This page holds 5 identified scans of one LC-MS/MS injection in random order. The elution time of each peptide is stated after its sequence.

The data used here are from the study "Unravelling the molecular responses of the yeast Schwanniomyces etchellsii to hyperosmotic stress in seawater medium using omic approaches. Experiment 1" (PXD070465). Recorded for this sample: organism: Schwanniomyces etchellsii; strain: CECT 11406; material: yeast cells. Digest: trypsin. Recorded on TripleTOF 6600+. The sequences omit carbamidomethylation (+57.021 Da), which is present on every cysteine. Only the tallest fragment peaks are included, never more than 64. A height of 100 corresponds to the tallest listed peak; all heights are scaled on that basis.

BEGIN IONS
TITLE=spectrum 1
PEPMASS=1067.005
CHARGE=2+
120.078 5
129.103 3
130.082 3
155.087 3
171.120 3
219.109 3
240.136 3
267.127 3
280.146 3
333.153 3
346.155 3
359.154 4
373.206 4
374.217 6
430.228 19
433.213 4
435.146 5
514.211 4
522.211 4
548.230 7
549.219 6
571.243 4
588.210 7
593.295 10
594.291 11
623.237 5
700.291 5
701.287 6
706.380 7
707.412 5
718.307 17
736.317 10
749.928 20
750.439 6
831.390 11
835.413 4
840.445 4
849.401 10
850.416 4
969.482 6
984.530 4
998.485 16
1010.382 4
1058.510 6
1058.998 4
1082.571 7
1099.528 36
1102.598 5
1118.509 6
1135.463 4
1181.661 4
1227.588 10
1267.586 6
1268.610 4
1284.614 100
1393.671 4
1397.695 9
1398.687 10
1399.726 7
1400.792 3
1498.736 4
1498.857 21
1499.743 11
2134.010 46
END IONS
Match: IGFDDSTIGQTYELYGPEK
P(correct): 99%
Identified fragments: 373.206 y3 | 430.228 y4 | 593.295 y5 | 706.380 y6 | 835.413 y7 | 998.485 y8 | 1099.528 y9 | 1227.588 y10 | 1284.614 y11 | 1397.695 y12 | 1498.736 y13 | 433.213 b4 | 548.230 b5 | 736.317 b7 | 849.401 b8 | 129.103 y1-H2O | 1267.586 y11-NH3 | 718.307 b7-H2O | 831.390 b8-H2O | 1118.509 b11-NH3 | 1058.510 p-NH3++ | 1398.687 y12 isotope
Elution time: 28.5 minutes

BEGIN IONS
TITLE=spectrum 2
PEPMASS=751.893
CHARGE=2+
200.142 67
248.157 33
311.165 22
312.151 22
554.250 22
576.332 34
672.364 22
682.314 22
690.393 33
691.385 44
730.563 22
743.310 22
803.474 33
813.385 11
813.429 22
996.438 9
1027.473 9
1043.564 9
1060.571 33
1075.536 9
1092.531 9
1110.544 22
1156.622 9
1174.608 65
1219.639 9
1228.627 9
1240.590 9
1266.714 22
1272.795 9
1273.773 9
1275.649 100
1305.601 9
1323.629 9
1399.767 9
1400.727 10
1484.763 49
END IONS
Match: NLTNQEINSIQTK
P(correct): 99%
Identified fragments: 248.157 y2 | 576.332 y5 | 803.474 y7 | 1060.571 y9 | 1174.608 y10 | 1275.649 y11 | 672.364 y6-H2O | 311.165 b3-H2O | 312.151 b3-NH3 | 554.250 b5-NH3 | 682.314 b6-H2O | 1110.544 b10-NH3 | 200.142 a2
Elution time: 14.6 minutes

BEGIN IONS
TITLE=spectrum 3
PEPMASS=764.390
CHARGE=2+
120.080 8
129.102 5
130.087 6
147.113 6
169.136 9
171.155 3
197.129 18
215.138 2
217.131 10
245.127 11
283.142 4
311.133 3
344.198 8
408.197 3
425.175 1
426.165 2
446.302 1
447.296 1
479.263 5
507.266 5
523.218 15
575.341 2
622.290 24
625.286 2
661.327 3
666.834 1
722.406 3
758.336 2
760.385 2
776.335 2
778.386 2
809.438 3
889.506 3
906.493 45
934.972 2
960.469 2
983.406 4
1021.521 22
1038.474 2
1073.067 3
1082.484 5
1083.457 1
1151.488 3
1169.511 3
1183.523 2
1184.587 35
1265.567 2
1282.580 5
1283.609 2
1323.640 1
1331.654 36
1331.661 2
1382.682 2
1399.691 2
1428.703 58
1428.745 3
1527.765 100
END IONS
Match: VPFYDPSFESLVK
P(correct): 99%
Identified fragments: 147.113 y1 | 446.302 y4 | 575.341 y5 | 722.406 y6 | 809.438 y7 | 906.493 y8 | 1021.521 y9 | 1184.587 y10 | 1331.654 y11 | 1428.703 y12 | 197.129 b2 | 344.198 b3 | 507.266 b4 | 622.290 b5 | 1082.484 b9 | 1169.511 b10 | 1282.580 b11 | 129.102 y1-H2O | 130.087 y1-NH3 | 1151.488 b10-H2O | 169.136 a2 | 479.263 a4 | 245.127 internal PF | 426.165 internal FYD | 523.218 internal PFYD | 120.080 immonium F
Elution time: 30.6 minutes

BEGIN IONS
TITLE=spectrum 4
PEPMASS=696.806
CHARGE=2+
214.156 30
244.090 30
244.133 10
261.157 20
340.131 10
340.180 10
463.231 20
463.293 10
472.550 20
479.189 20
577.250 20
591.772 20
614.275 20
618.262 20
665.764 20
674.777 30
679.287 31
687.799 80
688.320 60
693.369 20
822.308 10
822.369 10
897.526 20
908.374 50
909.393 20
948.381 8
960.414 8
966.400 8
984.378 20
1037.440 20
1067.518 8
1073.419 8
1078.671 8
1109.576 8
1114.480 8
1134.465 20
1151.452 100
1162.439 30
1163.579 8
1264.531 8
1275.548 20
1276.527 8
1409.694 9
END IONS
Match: QINESDENAMNK
P(correct): 99%
Identified fragments: 261.157 y2 | 463.231 y4 | 908.374 y8 | 1037.440 y9 | 1151.452 y10 | 1264.531 y11 | 244.133 y2-NH3 | 688.320 y6-H2O | 984.378 b9-NH3 | 214.156 a2 | 687.799 p-H2O++ | 244.090 internal NE
Elution time: 6.8 minutes

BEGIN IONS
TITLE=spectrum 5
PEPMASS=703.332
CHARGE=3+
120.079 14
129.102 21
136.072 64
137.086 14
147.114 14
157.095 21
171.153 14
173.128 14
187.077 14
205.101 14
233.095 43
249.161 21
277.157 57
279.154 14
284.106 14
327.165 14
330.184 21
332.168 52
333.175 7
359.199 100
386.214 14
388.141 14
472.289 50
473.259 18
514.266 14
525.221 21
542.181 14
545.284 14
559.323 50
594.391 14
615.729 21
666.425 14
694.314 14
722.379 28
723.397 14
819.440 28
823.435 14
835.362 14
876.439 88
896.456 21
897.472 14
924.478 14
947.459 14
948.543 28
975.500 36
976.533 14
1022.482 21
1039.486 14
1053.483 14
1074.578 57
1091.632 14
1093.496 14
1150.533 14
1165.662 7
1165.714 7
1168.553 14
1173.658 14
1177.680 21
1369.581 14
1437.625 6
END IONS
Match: LYYTNDGLEDTTYSLPSR
P(correct): 99%
Identified fragments: 359.199 y3 | 472.289 y4 | 559.323 y5 | 722.379 y6 | 823.435 y7 | 924.478 y8 | 1039.486 y9 | 1168.553 y10 | 277.157 b2 | 1022.482 y9-NH3 | 1150.533 y10-H2O | 1369.581 b12-NH3 | 249.161 a2
Elution time: 23.9 minutes